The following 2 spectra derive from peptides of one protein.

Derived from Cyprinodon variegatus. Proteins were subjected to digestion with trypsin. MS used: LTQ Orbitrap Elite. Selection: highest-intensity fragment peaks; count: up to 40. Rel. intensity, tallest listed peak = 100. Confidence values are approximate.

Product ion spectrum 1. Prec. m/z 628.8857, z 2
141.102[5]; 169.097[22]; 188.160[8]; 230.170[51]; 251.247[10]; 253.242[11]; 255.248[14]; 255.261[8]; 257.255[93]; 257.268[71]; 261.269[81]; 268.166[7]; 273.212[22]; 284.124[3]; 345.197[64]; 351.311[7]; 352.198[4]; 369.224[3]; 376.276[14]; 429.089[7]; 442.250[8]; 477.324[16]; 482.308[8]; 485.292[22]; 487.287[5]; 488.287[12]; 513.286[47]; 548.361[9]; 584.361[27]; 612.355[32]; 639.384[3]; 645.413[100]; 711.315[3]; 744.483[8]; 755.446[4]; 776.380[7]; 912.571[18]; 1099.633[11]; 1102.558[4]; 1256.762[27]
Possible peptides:
1) [+229.1629]-DPAVPATK[+229.1629]: 0.99
Ion assignments:
- 230.170: whole tag
- 268.166: int PAV
- 345.197: b1
- 376.276: y1
- 442.250: b2
- 477.324: y2
- 485.292: a3
- 513.286: b3
- 548.361: y3
- 584.361: a4
- 612.355: b4
- 645.413: y4
- 744.483: y5
- 912.571: y7
- 1256.762: parent

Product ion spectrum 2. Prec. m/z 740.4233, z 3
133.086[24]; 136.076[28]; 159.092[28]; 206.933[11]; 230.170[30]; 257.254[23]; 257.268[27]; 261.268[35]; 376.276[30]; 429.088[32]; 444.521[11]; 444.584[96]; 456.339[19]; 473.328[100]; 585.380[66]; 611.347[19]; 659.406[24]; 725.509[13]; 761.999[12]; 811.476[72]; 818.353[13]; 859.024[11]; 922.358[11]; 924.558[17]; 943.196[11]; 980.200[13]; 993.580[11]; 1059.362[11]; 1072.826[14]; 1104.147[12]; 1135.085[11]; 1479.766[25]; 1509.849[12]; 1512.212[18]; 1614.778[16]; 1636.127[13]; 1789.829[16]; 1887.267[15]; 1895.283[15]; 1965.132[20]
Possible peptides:
1) [+229.1629]-LLEPELSEYSGIWPK[+229.1629]: 0.90
Ion assignments:
- 136.076: imm Y
- 159.092: imm W
- 230.170: whole tag
- 376.276: y1
- 456.339: b2
- 473.328: y2
- 585.380: b3
- 659.406: y3
- 811.476: b5
- 924.558: b6
- 993.580: b7-H2O

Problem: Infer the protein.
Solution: Vitellogenin domain-containing protein (A0A3Q2FF28).

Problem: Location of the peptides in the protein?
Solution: LLEPELSEYSGIWPK (65-79), DPAVPATK (80-87).

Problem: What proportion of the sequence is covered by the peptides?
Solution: Out of 110 residues, 23; that is 21%.